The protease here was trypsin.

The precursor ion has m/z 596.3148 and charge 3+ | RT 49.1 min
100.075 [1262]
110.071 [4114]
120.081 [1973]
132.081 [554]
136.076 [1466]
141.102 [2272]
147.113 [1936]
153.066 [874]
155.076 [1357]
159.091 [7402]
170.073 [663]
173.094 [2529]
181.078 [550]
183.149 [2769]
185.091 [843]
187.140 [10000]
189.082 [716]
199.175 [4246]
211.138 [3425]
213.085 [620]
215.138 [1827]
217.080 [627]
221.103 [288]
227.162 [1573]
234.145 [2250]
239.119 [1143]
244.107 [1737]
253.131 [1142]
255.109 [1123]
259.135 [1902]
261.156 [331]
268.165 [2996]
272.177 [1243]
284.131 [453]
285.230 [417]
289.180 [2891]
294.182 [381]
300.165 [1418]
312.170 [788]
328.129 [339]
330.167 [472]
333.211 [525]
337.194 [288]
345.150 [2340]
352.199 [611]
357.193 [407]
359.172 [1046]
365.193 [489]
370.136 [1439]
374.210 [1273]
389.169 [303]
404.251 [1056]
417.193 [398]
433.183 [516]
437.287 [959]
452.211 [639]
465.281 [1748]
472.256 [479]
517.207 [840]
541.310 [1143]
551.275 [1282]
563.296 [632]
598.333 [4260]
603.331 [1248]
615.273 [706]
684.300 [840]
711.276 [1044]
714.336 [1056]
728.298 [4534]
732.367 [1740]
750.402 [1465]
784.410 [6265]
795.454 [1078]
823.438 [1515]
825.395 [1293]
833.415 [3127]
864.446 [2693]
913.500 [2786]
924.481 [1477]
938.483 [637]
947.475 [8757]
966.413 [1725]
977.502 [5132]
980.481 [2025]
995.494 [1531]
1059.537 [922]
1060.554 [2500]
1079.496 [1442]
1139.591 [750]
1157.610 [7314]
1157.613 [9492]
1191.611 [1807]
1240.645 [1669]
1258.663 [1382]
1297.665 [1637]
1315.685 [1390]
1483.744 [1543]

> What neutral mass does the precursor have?
1785.923 Da. Working: subtract the proton mass 1.00728 from the m/z, then multiply by 3.

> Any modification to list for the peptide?
No modification to report.

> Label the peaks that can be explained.
y1 +K = 147.11 | y2 +S = 234.15 | y3 +V = 333.21 | y4 +A = 404.25 | y5 +H = 541.31 | y6 +G = 598.33 | y7 +W = 784.41 | y8 +Y = 947.48 | y9 +L = 1060.55 | y10 +P = 1157.61 | y11 +T = 1258.66 | y12 +G = 1315.69 | b2 +AT = 173.09 | b4 +IW = 472.26 | y10-H2O = 1139.59 | y11-H2O = 1240.65 | y12-H2O = 1297.67 | y13-H2O = 1483.74 | b3-H2O = 268.17 | internal IWG = 357.19 | internal GHAV = 365.19 | internal PLY = 374.21 | imm(H) = 110.07 | imm(Y) = 136.08 | imm(W) = 159.09

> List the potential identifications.
ATIWGTPLYWGHAVSK [99%]

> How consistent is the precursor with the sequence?
That is an error of +1.3 ppm, since the calculated m/z is 596.3140.

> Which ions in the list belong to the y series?
y1, y2, y3, y4, y5, y6, y7, y8, y9, y10, y11 and y12.

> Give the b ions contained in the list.
b2 and b4.